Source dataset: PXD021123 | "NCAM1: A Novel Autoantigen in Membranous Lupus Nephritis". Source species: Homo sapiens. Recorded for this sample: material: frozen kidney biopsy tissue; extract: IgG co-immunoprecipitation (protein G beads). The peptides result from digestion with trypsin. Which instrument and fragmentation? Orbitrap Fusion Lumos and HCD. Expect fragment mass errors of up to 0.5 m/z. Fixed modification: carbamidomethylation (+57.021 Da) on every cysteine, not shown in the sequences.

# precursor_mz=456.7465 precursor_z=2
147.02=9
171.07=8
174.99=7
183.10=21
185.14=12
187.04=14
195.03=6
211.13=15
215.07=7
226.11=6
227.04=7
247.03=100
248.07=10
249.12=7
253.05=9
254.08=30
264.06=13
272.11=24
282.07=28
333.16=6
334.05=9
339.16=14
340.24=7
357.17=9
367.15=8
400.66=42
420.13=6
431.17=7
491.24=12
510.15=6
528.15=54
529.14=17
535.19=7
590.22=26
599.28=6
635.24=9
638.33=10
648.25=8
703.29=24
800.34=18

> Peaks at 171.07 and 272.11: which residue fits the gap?
The gap is 101.04, which matches threonine (T), residue mass 101.05.

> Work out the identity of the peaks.
b2 = 171.07 | y2 = 247.03 | b3-H2O = 254.08 | b3 = 272.11 | y3 = 334.05 | a4 = 357.17 | b4-H2O = 367.15 | y4 = 431.17 | y5-H2O = 510.15 | y5 = 528.15 | y5+i = 529.14 | a7 = 638.33 | b7-H2O = 648.25

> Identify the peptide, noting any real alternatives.
LGTLPPSPM (confidence 99%)

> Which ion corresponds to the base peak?
m/z 247.03, ion y2, the last 2 residues (PM), charge 1+.

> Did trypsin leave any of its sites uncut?
No missed sites.